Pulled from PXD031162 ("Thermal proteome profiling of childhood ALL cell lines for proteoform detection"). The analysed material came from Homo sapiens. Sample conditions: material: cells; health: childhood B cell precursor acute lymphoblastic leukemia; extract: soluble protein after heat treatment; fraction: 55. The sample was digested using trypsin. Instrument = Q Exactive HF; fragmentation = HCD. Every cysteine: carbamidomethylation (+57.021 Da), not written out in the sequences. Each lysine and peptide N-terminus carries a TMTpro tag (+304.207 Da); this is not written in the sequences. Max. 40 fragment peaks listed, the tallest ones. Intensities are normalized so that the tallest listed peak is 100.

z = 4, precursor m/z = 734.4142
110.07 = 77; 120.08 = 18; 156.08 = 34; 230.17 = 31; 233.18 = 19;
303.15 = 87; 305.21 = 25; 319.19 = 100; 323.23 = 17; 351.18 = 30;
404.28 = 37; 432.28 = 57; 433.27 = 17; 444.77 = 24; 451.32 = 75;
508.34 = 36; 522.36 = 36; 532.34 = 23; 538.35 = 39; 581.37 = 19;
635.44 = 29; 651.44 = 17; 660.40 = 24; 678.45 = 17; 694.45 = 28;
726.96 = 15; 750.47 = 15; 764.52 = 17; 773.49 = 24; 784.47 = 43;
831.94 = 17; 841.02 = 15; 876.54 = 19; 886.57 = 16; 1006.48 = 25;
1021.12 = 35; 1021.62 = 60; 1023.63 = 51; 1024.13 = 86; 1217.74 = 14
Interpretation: YLLHGLECVVAM[+15.9949]HQAQLISK
Match confidence: 0.90
Species: Homo sapiens
Measured neutral mass: 2933.628 Da
Residues whose order the peaks leave open: Y1-L2, H4-G5, L6-Q16
Matched peaks: 451.32: y1 | 538.35: y2 | 651.44: y3 | 764.52: y4 | 581.37: b2 | 694.45: b3 | 444.77: b5 2+ | 110.07: Imm-H | 305.21: cleaved tag